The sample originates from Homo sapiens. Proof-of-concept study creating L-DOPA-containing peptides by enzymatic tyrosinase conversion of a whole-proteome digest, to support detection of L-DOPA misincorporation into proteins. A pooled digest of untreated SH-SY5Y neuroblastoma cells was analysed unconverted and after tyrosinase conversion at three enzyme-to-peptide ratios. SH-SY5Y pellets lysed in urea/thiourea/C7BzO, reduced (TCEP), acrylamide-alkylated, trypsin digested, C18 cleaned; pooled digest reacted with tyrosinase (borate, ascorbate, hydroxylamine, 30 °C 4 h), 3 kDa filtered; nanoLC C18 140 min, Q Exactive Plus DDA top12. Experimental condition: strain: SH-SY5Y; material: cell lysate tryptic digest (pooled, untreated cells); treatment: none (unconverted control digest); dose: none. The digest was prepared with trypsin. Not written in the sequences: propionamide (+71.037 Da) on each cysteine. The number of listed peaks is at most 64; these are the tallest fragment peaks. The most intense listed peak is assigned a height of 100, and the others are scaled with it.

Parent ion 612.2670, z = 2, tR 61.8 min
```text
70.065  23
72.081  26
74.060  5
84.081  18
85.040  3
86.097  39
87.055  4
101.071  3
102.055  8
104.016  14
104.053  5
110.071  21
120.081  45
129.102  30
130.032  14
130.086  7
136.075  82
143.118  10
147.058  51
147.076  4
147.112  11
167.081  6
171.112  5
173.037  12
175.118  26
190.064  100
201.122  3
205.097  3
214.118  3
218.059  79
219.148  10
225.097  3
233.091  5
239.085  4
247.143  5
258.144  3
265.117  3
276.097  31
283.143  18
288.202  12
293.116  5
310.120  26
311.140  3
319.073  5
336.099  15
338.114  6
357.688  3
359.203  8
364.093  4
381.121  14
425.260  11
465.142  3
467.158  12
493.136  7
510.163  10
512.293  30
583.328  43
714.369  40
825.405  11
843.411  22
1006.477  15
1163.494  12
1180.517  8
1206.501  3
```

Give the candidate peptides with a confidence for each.
- [Carbamyl]-CYEMASHLR [90%]

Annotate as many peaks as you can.
86.097 -> immonium L/I, 102.055 -> immonium E, 104.053 -> immonium M, 110.071 -> immonium H, 136.075 -> immonium Y, 175.118 -> y1, 190.064 -> a1, 218.059 -> b1, 225.097 -> internal SH, 288.202 -> y2, 357.688 -> y6^2+, 381.121 -> b2, 425.260 -> y3, 510.163 -> b3, 512.293 -> y4, 583.328 -> y5, 714.369 -> y6, 825.405 -> y7-H2O, 843.411 -> y7, 1006.477 -> y8

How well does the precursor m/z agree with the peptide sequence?
The m/z calculates to 612.2684, so the error is -2.3 ppm.

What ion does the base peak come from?
m/z 190.064 = a1; the first residue (C), charge 1+, minus CO.

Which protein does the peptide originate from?
Profilin-1 (PFN1, P07737), residues 128 to 136.

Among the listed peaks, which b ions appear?
b1, b2 and b3.